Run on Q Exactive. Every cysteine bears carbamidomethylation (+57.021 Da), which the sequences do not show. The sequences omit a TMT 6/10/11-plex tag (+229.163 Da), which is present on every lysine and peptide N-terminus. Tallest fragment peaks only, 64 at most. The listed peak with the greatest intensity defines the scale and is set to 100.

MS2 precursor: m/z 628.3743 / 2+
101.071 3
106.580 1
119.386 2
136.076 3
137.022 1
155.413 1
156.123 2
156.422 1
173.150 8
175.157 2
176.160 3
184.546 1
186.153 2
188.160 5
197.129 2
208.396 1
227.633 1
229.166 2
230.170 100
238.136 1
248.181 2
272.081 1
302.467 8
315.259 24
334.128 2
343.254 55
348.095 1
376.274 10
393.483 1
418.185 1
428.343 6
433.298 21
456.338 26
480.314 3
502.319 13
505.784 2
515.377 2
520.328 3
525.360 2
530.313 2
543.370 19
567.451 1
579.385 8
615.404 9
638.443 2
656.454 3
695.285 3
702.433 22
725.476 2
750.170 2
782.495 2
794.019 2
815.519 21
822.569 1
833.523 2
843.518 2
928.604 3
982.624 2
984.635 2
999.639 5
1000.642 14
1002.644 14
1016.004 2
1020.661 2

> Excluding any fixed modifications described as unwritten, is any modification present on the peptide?
Yes, it carries phosphorylation on S5.

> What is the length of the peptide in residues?
The peptide is 7 residues long.

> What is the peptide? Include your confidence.
LLSIS(+79.97)GK 0.90

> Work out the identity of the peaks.
230.170 tag ion
315.259 a(1)+
343.254 b(1)+
376.274 y(1)+
428.343 a(2)+
433.298 y(2)+
456.338 b(2)+
502.319 y(3)-H3PO4+
515.377 a(3)+
525.360 b(3)-H2O+
543.370 b(3)+
579.385 p-H3PO4++
615.404 y(4)-H3PO4+
638.443 b(4)-H2O+
656.454 b(4)+
702.433 y(5)-H3PO4+
725.476 b(5)-H3PO4+
782.495 b(6)-H3PO4+
815.519 y(6)-H3PO4+

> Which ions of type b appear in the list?
b1, b2, b3 and b4.

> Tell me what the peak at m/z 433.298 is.
m/z: 433.298 | Ion: y(2)+ | Description: the last 2 residues (GK), charge 1+